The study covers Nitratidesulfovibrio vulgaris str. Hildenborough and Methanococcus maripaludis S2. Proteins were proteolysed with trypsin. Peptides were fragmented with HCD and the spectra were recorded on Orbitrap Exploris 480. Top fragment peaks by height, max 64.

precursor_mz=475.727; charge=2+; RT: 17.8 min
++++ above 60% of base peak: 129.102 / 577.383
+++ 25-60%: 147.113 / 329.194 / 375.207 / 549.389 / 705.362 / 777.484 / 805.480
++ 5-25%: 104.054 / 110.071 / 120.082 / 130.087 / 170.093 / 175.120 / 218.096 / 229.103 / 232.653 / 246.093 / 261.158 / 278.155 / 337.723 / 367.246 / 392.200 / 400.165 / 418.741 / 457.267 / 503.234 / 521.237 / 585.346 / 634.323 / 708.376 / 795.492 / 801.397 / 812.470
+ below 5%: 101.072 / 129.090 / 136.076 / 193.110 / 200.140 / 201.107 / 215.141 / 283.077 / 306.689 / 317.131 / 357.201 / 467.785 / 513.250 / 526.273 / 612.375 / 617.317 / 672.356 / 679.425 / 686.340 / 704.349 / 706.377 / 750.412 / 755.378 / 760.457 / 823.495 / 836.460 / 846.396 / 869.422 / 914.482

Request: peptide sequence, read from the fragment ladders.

The 2+ precursor at m/z 475.727 corresponds to a neutral mass of 949.439 Da.

The y ladder begins at 19.018 (water plus a proton) and is read from the C-terminus:
y1 147.113: +128.095 = K
y? 261.158: +114.045 = a mass that would fit N, or G + G
y? 392.200: +131.042 = M
y? 521.237: +129.037 = E
y? 634.323: +113.086 = L/I
y? 705.362: +71.039 = A
What is left from the last y ion to MH+: 245.08 = a gap that may be M + N (this step gives no order)

Take a proton (1.007) as the start and read the b series from the N-terminus:
b2 246.093: +245.086 = a gap that may be M + N (this step gives no order)
b3 317.131: +71.038 = A

Together the steps give <245.086>ALEM<114.045>K, with each open stretch written as its mass. Any L could be I.

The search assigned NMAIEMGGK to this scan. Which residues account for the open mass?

NM weighs 245.083, for the gap of 245.086.
GG weighs 114.043, for the gap of 114.045.
Its calculated mass is 949.436 Da, and the precursor gives 949.439.

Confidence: 99%
Ions assigned: imm. M at 104.05 | y1-H2O at 129.10 | y1-NH3 at 130.09 | y1 at 147.11 | a2 at 218.10 | b2 at 246.09 | y3 at 261.16 | b3 at 317.13 | y4 at 392.20 | y5-H2O at 503.23 | y5 at 521.24 | y6 at 634.32 | y7 at 705.36